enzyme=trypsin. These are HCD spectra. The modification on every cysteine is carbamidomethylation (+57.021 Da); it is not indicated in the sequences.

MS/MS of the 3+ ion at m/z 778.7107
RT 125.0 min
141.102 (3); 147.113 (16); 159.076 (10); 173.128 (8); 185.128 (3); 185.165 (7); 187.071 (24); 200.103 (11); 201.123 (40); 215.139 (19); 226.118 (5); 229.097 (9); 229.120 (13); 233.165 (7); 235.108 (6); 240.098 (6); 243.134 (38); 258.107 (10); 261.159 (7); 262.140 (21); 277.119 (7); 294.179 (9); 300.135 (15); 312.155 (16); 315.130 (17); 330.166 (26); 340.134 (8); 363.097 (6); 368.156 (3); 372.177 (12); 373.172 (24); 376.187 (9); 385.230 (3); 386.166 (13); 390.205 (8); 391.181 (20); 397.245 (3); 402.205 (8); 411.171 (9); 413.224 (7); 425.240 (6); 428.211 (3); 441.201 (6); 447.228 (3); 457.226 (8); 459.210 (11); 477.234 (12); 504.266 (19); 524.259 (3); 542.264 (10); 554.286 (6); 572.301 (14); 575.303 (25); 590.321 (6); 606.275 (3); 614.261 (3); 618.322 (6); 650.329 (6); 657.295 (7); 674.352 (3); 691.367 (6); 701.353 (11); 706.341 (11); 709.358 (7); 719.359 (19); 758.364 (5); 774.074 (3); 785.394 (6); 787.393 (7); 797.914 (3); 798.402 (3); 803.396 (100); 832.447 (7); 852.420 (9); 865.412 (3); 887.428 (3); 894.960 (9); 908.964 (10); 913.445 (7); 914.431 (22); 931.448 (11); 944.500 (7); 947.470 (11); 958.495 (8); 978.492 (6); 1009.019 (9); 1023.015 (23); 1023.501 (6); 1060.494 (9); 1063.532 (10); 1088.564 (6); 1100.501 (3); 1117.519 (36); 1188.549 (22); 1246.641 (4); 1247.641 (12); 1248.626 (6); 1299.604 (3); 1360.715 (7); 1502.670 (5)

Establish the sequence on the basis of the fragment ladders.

The precursor appears at m/z 778.7107 with charge 3+; its neutral mass is 2333.110 Da.

y series, read from the C-terminus, beginning at water plus a proton (19.018):
y1 147.113: +128.095 = K
y2 262.140: +115.027 = D
y3 391.181: +129.041 = E
y4 504.266: +113.085 = L/I
y5 575.303: +71.037 = A
y6 706.341: +131.038 = M
y7 803.396: +97.055 = P
y8 931.448: +128.052 = Q
y9 1060.494: +129.046 = E
y10 1117.519: +57.025 = G
y11 1188.549: +71.030 = A
y? 1502.670: +314.121 = possibly Q + W
The whole peptide (MH+) lies 831.45 above the last y ion, matching a gap that this step does not resolve

The b-ion series, read from the N-terminus, with a start of 1.007 (one proton):
b2 243.134: +242.127 = possibly E + L/I, or K + N
b3 330.166: +87.032 = S
b5 572.301: +242.135 = possibly E + L/I, or K + N
b6 719.359: +147.058 = F
b7 832.447: +113.088 = L/I
b8 947.470: +115.023 = D

b 947.470 plus y 1188.549 differs from the neutral mass plus two protons by 199.11 = possibly A + Q

These steps get as far as [gap 242.127]S[gap 242.135]FLD[gap 199.11]AGEQPMALEDK, leaving the gaps open. L is written for L/I.

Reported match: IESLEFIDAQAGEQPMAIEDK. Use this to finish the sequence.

The gap of 242.127 is IE, calculated 242.127.
The gap of 242.135 is LE, calculated 242.127.
The gap of 199.11 is AQ, calculated 199.096.
Total: 2333.110 Da calculated, 2333.110 Da from the precursor.

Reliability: confident
Explained peaks: 147.113 = y1, 262.140 = y2, 391.181 = y3, 504.266 = y4, 575.303 = y5, 706.341 = y6, 803.396 = y7, 402.205 = y7²⁺, 931.448 = y8, 1060.494 = y9, 1117.519 = y10, 1188.549 = y11, 1502.670 = y14, 243.134 = b2, 330.166 = b3, 572.301 = b5, 719.359 = b6, 832.447 = b7, 947.470 = b8, 373.172 = y3-H2O, 785.394 = y7-H2O, 913.445 = y8-H2O, 914.431 = y8-NH3, 457.226 = y8-H2O²⁺, 1100.501 = y10-NH3, 1299.604 = y12-NH3, 312.155 = b3-H2O, 425.240 = b4-H2O, 554.286 = b5-H2O, 701.353 = b6-H2O, 215.139 = a2, 691.367 = a6, 159.076 = internal DA-CO, 173.128 = internal SL-CO, 185.128 = internal AI, 187.071 = internal DA, 200.103 = internal AQ, 201.123 = internal SL, 226.118 = internal QP, 229.120 = internal ID, 233.165 = internal FI-CO, 240.098 = internal EQ-H2O, 258.107 = internal EQ, 261.159 = internal FI, 277.119 = internal EF, 300.135 = internal PMA, 315.130 = internal DAQ, 376.187 = internal FID, 386.166 = internal DAQA, 390.205 = internal LEF, 413.224 = internal PMAI, 428.211 = internal IDAQ, 459.210 = internal ESLE, 477.234 = internal SLEF, 542.264 = internal PMAIE, 657.295 = internal PMAIED